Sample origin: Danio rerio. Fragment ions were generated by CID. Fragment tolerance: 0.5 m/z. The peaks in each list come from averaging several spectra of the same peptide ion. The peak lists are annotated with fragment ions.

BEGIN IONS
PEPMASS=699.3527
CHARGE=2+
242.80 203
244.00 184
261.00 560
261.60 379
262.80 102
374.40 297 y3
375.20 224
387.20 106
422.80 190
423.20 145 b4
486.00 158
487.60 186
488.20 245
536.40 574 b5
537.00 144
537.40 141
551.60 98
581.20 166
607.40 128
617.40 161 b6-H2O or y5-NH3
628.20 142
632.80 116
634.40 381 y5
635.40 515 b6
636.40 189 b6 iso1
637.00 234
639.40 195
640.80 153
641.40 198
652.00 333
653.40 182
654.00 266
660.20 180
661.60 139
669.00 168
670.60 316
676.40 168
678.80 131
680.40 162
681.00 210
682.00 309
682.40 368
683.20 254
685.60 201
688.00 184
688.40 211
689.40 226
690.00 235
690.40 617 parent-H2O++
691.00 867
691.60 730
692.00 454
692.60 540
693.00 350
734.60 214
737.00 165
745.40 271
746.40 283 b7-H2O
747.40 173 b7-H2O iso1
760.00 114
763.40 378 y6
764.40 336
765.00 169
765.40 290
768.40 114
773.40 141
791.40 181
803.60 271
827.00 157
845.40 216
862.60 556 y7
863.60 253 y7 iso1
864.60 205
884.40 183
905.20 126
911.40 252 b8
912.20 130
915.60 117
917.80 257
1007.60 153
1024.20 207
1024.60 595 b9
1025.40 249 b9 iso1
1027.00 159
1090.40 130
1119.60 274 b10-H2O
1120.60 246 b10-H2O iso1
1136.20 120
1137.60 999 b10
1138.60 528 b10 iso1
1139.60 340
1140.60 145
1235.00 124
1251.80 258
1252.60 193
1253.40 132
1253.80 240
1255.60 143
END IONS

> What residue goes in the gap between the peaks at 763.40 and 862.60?
Here the gap is 99.20, a match for valine (V) with its residue mass of 99.07.

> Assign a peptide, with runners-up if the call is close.
GYSDIVEM(ox)LLNK 99%

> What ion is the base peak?
The ion at m/z 1137.60 is b10, corresponding to the first 10 residues (GYSDIVEMLL), charge 1+.

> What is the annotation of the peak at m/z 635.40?
mz=635.40; ion=b6; description=the first 6 residues (GYSDIV), charge 1+

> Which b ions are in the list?
b4, b5, b6, b8, b9 and b10.